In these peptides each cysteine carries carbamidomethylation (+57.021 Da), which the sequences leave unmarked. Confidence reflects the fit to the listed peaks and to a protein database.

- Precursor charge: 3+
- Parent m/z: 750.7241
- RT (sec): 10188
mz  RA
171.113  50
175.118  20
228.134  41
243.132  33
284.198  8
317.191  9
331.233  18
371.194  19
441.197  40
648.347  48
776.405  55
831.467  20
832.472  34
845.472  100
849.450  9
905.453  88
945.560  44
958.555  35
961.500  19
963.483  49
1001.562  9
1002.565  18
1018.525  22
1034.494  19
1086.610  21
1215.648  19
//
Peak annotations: y1 (175.12), y3 (317.19), y6 (648.35), y7 (776.41), y8 (905.45), y9 (1018.53), b8 (849.45), b10 (963.48)
Top hit: GVDHVIEVGGPATLEQSMIAAR
Chance of being right: 90%
Modifications: none | Molecular formula: C96H160N28O32S | Share of listed intensity explained: 35% | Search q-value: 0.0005 | Source protein: Alcohol dehydrogenase, zinc-containing (PP_4760, Q88DR3) | Protein positions: 229-250 | Organism: Pseudomonas putida | Observed mass: 2249.150 Da

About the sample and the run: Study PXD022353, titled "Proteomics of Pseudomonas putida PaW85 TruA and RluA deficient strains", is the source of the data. Species: Pseudomonas putida KT2440. Recorded for this sample: strain: PaW85 (KT2440 isogenic); material: whole cells; genotype: truA deletion; medium: M9 glucose + casamino acids; time: mid-log phase. The digestion used trypsin. Instrument used: LTQ Orbitrap XL.